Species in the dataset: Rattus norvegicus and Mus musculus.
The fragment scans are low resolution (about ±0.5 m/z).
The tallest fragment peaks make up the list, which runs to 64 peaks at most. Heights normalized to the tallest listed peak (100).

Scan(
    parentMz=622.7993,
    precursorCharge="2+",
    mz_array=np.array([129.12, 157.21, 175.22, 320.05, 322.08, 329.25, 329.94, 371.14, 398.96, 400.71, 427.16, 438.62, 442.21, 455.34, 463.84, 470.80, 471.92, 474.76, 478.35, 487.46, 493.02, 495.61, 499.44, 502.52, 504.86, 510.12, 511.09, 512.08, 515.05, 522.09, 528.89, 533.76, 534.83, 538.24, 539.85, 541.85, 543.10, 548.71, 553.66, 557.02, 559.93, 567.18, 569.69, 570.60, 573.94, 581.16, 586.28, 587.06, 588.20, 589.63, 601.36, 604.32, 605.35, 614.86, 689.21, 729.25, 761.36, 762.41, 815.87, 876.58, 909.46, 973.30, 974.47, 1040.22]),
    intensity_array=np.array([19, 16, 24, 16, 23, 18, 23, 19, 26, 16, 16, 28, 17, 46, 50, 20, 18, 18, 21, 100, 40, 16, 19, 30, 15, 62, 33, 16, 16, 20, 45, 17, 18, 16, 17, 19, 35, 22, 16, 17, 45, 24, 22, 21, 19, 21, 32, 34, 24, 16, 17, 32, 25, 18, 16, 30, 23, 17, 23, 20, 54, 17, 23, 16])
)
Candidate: AAEPM(+15.99)EASLGPR, almost certain
Formula: C51H85N15O19S; Intensity explained: 17%; Observed mass: 1243.584 Da; Order taken from the database: A2-E3, E6-S8, G10-P11
Peak identities: y1 +R at 175.22; y3 +GP at 329.25; y4 +L at 442.21; y7 +EAS at 729.25; y8²⁺ +M(+15.99) at 438.62; y9²⁺ +P at 487.46; y11²⁺ +AE at 587.06; y9 or b10 at 973.30